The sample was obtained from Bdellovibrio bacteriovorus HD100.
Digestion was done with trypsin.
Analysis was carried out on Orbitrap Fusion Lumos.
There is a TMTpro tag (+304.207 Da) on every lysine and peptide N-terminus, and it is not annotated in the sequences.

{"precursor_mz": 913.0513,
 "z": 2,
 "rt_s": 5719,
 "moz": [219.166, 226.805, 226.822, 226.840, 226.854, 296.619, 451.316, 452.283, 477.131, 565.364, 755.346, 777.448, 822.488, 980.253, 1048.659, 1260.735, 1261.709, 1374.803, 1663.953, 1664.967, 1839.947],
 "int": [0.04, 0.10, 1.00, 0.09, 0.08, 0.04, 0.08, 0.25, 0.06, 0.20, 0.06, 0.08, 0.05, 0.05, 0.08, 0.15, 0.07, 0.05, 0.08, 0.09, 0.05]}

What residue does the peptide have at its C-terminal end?
Lysine (K).

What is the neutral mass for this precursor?
(m/z − 1.00728) × 2 = 1824.088 Da.

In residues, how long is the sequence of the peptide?
A total of 10 residues.

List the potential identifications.
FLPDLLEELK
Match probability: 0.99

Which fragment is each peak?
[(451.316, "y1"), (822.488, "y4"), (1048.659, "y6"), (1260.735, "y8"), (452.283, "b1"), (565.364, "b2"), (777.448, "b4"), (1261.709, "b8")]

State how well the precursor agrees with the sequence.
Since the calculated m/z is 913.0520, the error works out to -0.7 ppm.

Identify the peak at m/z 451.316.
It is y1 at m/z 451.316: the last residue (K), charge 1+.

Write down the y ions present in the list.
y1, y4, y6 and y8.

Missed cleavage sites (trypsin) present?
The peptide contains none.